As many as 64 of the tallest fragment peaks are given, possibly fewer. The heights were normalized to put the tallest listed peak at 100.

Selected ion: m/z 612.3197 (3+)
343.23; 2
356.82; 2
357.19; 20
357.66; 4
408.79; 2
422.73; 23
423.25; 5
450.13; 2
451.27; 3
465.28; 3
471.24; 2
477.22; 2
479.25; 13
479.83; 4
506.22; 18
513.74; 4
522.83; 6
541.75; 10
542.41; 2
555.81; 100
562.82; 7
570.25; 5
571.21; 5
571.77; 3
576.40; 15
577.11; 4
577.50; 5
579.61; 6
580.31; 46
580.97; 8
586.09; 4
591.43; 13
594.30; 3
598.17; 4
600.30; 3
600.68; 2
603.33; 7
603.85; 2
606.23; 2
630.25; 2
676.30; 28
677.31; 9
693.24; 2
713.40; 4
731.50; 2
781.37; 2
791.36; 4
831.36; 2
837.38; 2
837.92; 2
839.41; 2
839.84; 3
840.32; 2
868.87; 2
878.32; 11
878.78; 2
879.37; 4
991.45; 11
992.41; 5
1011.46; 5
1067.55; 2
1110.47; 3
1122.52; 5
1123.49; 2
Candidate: [+304.2071]-SALHMLSDPEFQR - high, 99%
PTMs: a TMTpro tag on the N-terminus
Chemical formula: C74[13C]7H128N20[15N]2O24S
Mass error: +0.3 ppm
Explained intensity: 42%
From protein: Uncharacterized protein (KY5_3556c, A0A291QAU2)
Location: 20-32
Protein's organism: Streptomyces formicae
Precursor neutral mass: 1833.937 Da
Order not fixed by the main ion series: S1-L3, P9-R13
Assigned peaks: [(357.19, "b4 2+"), (422.73, "b5 2+"), (479.25, "b6 2+"), (522.83, "b7 2+"), (576.40, "b3"), (580.31, "b8 2+"), (630.25, "y10 2+"), (676.30, "y5"), (677.31, "y5 isotope"), (713.40, "b4"), (791.36, "y6"), (878.32, "y7"), (991.45, "y8"), (992.41, "y8 isotope"), (1122.52, "y9"), (1123.49, "y9 isotope")]

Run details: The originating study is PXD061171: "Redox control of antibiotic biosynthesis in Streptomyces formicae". The sample analysed here came from Streptomyces formicae. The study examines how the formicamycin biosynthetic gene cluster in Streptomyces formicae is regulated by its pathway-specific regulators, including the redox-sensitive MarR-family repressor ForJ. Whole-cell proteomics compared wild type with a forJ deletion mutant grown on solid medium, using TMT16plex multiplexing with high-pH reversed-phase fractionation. Sample details: material: whole-cell biomass; medium: SFM agar; time: 5 days growth. The enzyme used for digestion was trypsin. Precursors were fragmented using CID; instrument: Orbitrap Eclipse. Fragment tolerance: 0.5 m/z.